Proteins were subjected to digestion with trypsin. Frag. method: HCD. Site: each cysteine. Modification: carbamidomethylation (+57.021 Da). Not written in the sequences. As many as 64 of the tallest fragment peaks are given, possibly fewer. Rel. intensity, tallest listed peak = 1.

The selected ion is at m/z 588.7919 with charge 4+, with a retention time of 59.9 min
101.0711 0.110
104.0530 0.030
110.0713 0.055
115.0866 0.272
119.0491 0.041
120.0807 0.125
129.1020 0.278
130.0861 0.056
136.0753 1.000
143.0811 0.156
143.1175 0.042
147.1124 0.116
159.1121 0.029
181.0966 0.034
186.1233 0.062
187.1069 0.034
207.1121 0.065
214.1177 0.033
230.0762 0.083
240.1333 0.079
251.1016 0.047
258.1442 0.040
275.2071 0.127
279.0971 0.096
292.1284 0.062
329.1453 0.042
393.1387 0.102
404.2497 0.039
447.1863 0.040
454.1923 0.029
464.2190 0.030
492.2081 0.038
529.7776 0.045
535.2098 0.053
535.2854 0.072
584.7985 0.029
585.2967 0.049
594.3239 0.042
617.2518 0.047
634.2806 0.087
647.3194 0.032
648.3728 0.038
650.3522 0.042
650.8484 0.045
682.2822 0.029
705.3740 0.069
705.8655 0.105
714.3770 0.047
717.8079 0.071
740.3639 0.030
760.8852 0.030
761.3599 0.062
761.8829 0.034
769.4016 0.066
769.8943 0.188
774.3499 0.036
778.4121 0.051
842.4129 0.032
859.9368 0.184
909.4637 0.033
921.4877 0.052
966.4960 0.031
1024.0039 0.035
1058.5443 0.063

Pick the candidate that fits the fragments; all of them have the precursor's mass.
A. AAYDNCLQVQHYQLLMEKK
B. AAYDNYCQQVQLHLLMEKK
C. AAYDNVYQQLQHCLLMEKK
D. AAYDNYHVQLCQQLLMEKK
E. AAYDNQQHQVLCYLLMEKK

Selected: C, AAYDNVYQQLQHCLLMEKK. Matching the b and y ions to the spectrum gives 10 for A, 10 for B, 18 for C, 10 for D and 10 for E.

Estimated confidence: 99%
Explained peaks:
ion	m/z
immonium Q	101.0711
immonium M	104.0530
immonium H	110.0713
a2	115.0866
y1-H2O	129.1020
y1-NH3	130.0861
immonium Y	136.0753
b2	143.0811
y1	147.1124
internal NV-CO	186.1233
internal NV	214.1177
internal DN	230.0762
internal EK-H2O	240.1333
internal YD-CO	251.1016
internal EK	258.1442
y2	275.2071
internal YD	279.0971
internal YQ	292.1284
internal DNV	329.1453
internal YDN	393.1387
y3	404.2497
internal YDNV	492.2081
y8^2	529.7776
b5	535.2098
y4	535.2854
y9-H2O^2	584.7985
y9-NH3^2	585.2967
b6-NH3	617.2518
b6	634.2806
y5	648.3728
y10^2	650.3522
y10^2 M+1	650.8484
y11-H2O^2	705.3740
y11-NH3^2	705.8655
y11^2	714.3770
y12-H2O^2	769.4016
y12-NH3^2	769.8943
y12^2	778.4121
y13^2	859.9368
y14^2	909.4637
y7	921.4877
y15^2	966.4960
y16^2	1024.0039
y8	1058.5443